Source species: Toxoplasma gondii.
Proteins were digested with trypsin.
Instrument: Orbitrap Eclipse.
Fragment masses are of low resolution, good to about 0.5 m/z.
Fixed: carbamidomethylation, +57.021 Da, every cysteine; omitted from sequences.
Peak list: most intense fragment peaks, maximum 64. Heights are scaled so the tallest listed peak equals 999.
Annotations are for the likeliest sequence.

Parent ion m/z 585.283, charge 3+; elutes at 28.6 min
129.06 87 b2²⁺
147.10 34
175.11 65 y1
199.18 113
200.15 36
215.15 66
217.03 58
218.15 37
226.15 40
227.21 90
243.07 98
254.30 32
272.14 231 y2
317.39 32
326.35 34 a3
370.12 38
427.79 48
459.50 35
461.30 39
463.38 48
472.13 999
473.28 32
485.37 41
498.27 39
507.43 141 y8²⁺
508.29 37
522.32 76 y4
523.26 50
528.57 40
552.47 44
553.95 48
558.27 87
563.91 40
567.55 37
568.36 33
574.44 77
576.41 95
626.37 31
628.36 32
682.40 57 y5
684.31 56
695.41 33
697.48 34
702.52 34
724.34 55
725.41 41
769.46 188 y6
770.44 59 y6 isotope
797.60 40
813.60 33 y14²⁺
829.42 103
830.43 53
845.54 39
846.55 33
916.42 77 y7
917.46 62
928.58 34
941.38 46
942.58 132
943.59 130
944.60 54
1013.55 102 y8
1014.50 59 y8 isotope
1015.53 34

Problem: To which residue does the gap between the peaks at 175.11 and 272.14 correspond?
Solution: Measured gap 97.03 versus residue mass 97.05: a match to proline (P).

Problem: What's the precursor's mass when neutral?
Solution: That works out to 1752.827 Da: (m/z − 1.00728) × 3.

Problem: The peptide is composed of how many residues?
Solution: 15 residues long.

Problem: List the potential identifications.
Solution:
* QKPQTSAPFSCSYPR (near certain)